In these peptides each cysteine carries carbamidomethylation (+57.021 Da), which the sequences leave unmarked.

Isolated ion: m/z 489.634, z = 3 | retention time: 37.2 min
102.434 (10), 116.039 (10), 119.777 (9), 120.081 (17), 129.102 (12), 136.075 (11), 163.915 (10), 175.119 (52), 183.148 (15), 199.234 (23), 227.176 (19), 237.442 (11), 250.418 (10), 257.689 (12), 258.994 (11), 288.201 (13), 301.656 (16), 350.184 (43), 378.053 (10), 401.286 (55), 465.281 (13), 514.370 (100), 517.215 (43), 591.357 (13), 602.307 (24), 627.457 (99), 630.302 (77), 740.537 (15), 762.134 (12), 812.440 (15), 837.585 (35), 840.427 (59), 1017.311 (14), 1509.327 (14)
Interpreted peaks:
175.119 y1+
288.201 y2+
401.286 y3+
514.370 y4+
257.689 y4++
627.457 y5+
740.537 y6+
837.585 y7+
517.215 b4+
630.302 b5+
602.307 a5+
227.176 LI internal
Peptide: ARECLPLILILR
How sure: firm
PTMs: only the fixed ones; Chemical formula: C66H119N19O16S; Calculated mass: 1465.8803 Da; Explained intensity: 60%; Cleavages seen: 8 of 11; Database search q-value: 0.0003; Measured neutral mass: 1465.880 Da; Order not fixed by the main ion series: A1-C4

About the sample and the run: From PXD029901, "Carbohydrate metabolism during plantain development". The sample was prepared from Musa AAB Group. Conditions of this sample: material: fruit pulp; extract: phenol extraction, ammonium acetate precipitation, tryptic digest. The digestion used trypsin. Mass spectrometer used: Q Exactive.